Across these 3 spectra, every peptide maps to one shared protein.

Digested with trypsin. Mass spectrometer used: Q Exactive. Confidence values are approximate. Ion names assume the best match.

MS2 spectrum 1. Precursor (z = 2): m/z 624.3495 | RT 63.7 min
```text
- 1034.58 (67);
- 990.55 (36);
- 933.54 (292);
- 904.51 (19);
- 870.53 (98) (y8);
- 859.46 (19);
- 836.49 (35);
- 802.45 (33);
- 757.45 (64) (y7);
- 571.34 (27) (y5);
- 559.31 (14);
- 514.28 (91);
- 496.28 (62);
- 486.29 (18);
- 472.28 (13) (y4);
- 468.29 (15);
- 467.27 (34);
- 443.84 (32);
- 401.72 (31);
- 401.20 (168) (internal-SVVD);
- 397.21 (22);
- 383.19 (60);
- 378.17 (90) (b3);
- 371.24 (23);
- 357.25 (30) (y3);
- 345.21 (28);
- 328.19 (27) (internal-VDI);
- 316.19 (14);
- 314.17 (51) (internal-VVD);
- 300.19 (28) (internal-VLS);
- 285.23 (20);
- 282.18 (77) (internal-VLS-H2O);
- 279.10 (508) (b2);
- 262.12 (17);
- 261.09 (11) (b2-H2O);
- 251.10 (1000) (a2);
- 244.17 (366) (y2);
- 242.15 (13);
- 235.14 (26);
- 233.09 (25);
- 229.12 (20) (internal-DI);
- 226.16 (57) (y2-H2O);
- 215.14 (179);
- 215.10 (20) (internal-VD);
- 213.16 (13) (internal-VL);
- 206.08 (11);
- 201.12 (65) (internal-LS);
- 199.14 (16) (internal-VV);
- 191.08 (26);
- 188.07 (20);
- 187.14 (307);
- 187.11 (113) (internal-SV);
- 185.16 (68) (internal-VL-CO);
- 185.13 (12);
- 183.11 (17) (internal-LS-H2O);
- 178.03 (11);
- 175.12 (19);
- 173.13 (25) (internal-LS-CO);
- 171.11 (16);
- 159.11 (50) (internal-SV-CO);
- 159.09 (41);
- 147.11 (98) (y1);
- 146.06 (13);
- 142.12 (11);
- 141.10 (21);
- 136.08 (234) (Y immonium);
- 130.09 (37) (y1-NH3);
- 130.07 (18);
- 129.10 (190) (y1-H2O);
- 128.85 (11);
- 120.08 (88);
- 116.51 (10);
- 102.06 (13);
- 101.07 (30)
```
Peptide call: DYVLSVVDIPK
Probability correct: 0.99
Other candidates: n/a

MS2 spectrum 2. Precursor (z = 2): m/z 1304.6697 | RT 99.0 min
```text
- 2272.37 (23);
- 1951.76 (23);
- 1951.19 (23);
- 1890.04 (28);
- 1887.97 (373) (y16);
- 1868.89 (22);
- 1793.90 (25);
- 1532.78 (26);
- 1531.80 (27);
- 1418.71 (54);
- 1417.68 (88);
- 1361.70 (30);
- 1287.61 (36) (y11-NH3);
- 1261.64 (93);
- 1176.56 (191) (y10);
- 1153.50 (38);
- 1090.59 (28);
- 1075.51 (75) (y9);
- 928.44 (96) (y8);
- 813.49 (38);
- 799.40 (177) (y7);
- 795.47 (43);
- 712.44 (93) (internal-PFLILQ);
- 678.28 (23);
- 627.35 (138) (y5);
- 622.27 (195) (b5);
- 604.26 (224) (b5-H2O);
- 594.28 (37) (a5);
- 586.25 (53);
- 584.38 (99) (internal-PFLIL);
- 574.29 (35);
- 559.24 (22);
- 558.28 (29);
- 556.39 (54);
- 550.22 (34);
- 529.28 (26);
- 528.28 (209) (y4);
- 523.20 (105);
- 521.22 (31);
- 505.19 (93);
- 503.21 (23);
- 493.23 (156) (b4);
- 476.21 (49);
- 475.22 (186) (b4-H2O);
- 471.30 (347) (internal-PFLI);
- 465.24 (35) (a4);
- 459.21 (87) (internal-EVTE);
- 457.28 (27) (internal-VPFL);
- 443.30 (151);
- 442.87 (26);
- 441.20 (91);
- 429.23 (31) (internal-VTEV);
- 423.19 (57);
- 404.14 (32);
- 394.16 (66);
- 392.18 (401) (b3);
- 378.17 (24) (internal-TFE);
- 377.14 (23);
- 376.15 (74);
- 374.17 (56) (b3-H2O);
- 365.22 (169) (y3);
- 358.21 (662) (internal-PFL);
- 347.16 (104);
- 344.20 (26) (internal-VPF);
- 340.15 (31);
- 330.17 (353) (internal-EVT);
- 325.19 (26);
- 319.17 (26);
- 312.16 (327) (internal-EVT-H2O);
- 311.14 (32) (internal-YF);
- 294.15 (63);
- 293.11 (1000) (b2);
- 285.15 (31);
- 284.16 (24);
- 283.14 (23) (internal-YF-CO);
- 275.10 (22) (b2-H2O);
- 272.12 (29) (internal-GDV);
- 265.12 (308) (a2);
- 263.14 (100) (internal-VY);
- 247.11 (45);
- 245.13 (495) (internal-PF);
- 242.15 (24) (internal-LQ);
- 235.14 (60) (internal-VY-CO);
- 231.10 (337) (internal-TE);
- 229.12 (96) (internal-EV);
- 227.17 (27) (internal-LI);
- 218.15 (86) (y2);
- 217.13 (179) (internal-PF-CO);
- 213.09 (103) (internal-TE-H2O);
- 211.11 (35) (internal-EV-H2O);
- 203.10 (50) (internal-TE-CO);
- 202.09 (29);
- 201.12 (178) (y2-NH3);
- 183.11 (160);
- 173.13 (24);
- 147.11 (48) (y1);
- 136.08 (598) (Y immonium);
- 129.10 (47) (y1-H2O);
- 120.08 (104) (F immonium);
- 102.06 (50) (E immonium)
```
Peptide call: YEVTEVPFLILQTFEGDVYFAK
Probability correct: 0.99
Other candidates: n/a

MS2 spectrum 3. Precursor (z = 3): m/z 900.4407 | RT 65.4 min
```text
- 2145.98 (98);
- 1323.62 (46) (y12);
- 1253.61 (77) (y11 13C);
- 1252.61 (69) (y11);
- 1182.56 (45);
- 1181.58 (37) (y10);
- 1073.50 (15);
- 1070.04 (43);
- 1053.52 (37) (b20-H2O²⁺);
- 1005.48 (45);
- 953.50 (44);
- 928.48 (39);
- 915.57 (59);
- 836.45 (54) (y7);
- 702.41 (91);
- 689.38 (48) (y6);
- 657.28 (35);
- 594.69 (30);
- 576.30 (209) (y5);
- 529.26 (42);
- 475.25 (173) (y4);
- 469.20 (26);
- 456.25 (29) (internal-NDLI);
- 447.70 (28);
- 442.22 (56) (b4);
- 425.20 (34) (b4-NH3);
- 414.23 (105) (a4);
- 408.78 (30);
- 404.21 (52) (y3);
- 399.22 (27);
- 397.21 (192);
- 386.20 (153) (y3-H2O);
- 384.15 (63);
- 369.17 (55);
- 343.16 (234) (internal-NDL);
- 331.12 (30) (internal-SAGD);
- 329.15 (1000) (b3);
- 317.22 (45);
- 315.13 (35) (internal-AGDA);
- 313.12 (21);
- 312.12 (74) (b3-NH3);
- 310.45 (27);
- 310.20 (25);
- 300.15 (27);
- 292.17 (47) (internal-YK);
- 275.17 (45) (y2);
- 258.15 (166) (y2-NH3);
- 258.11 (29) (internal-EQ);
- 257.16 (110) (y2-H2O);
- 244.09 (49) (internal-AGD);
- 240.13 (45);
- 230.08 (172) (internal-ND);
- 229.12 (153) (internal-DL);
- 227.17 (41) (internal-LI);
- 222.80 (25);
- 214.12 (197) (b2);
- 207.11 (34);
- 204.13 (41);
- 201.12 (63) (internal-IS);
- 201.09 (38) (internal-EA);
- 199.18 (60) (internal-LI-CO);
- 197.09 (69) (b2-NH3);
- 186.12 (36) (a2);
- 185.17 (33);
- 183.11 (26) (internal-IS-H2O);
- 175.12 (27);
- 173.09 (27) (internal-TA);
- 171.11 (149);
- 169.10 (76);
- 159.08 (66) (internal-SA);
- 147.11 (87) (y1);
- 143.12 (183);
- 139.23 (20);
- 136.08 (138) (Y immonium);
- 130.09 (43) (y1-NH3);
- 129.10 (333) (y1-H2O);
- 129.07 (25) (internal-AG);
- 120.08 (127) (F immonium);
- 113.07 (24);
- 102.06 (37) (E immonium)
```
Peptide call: VNDLISAGDAYKEAAESEFLTAEQK
Probability correct: 0.99
Other candidates: n/a

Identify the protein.
Thioredoxin family protein (FUT82_13840, A0A0B7GT42, Treponema phagedenis).

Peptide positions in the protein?
DYVLSVVDIPK (75-85), YEVTEVPFLILQTFEGDVYFAK (105-126), VNDLISAGDAYKEAAESEFLTAEQK (223-247).

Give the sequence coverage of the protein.
Of 302 residues, they cover 58 (19%).